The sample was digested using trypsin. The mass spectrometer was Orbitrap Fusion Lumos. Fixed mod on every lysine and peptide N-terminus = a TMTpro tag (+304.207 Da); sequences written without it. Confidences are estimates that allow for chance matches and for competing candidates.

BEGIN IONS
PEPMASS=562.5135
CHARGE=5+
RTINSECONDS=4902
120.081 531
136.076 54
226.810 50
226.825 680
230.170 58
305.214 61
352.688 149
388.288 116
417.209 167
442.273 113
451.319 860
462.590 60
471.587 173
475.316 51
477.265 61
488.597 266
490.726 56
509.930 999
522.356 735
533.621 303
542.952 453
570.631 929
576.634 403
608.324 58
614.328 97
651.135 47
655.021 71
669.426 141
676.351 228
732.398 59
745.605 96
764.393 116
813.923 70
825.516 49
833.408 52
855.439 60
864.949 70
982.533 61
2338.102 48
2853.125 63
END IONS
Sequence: HFDEM(ox)KDVTIADLFAK, firm, 99%
Modified residues: oxidation on M5 | Monoisotopic mass: 2807.5349 Da | Precursor error: -1.4 ppm | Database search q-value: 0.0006 | Measured neutral mass: 2807.531 Da | Order not fixed by the main ion series: F2-D3, A11-D12
Marked peaks: imm. F = 120.08, intact tag = 305.21, b3++ = 352.69, b4++ = 417.21, b1+ = 442.27, y1+ = 451.32, b6+++ = 471.59, b5++ = 490.73, b7+++ = 509.93, y2+ = 522.36, b8+++ = 542.95, b9+++ = 576.63, b10+++ = 614.33, y3+ = 669.43, b12+++ = 676.35, b7++ = 764.39, b8++ = 813.92, b4+ = 833.41, b9-H2O++ = 855.44